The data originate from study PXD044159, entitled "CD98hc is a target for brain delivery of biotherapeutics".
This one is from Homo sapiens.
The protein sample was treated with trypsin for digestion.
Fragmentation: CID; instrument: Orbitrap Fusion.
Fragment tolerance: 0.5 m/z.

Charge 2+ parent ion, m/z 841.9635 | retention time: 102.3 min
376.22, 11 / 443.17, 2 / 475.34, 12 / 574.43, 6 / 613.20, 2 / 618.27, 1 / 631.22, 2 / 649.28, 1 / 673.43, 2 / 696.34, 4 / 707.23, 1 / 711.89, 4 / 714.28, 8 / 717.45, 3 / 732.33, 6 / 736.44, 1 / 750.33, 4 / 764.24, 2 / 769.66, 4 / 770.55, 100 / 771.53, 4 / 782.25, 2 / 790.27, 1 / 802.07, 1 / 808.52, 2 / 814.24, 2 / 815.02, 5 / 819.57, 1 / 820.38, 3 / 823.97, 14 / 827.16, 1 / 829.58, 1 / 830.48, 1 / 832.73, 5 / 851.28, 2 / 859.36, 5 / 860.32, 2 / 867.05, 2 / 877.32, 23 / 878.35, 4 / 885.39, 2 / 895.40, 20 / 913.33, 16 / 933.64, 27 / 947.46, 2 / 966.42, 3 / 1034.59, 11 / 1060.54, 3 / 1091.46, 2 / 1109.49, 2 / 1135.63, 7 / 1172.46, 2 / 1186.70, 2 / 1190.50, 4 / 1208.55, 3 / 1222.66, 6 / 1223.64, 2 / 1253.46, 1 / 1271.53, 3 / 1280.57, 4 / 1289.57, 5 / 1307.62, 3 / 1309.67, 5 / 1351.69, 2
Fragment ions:
y(5)	770.55
y(6)	933.64
b(8)-18	895.40
b(8)	913.33
y(2)	475.34
y(1)	376.22
y(7)	1034.59
y(8)	1135.63
y(3)	574.43
y(9)	1222.66
b(7)-18	732.33
b(12)-18	1289.57
y(10)	1309.67
y(5)+i	771.53
y(11)^2	711.89
b(11)-18	1190.50
b(7)	750.33
b(12)	1307.62
b(11)	1208.55
b(6)-18	631.22
a(8)	885.39
y(9)+i	1223.64
y(4)	673.43
b(10)	1109.49
b(6)	649.28
Best hit: EMLSSTTYPVVVK(tmt) - 0.99
Formula: C73[13C]4H128N15[15N]O23S
Monoisotopic mass: 1681.9163 Da
Error: -2.3 ppm
Explained intensity: 67%
Cleavages seen: 11 of 12
Species: Homo sapiens
Order not fixed by the main ion series: E1-M2